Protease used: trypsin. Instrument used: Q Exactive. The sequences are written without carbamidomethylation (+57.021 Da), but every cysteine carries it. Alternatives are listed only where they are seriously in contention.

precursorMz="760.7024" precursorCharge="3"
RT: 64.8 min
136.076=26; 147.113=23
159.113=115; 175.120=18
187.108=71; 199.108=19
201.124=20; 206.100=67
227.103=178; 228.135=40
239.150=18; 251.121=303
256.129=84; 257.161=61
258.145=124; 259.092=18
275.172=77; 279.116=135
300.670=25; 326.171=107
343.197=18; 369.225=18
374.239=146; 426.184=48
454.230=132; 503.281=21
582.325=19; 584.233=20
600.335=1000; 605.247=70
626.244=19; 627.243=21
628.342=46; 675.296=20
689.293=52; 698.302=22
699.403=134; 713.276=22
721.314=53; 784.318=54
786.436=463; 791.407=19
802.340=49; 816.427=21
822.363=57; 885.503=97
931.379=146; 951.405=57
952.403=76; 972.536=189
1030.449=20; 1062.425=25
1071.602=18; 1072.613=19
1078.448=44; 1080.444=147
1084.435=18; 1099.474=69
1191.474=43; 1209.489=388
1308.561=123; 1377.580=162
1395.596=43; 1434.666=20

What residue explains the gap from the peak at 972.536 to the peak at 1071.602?
The spacing of 99.066 matches valine (V), whose residue mass is 99.068.

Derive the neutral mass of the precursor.
2279.085 Da, i.e. (m/z − 1.00728) × 3.

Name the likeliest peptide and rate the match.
{"MFFASHTEEEVSVSVPEVQK": 0.99}

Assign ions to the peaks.
* 600.335 = y5
* 786.436 = y7
* 1209.489 = b10
* 251.121 = a2
* 972.536 = y9
* 227.103 = internal PE
* 1377.580 = b12-H2O
* 1080.444 = b9
* 374.239 = y3
* 279.116 = b2
* 699.403 = y6
* 454.230 = internal PEVQ
* 258.145 = y2-NH3
* 1308.561 = b11
* 159.113 = internal VS-CO
* 326.171 = internal VPE
* 885.503 = y8
* 275.172 = y2
* 187.108 = internal VS
* 605.247 = b10++
* 257.161 = y2-H2O
* 822.363 = b7
* 951.405 = b8
* 721.314 = b6
* 689.293 = b12-H2O++
* 426.184 = b3
* 1395.596 = b12
* 1191.474 = b10-H2O
* 228.135 = internal VQ
* 300.670 = y5++
* 1062.425 = b9-H2O
* 147.113 = y1
* 698.302 = b12++
* 503.281 = y4
* 582.325 = y5-H2O
* 199.108 = internal PE-CO
* 1072.613 = y10 iso1
* 1071.602 = y10
* 259.092 = internal EE

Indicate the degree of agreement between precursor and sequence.
m/z calculated: 760.6999. Resulting error: +3.2 ppm.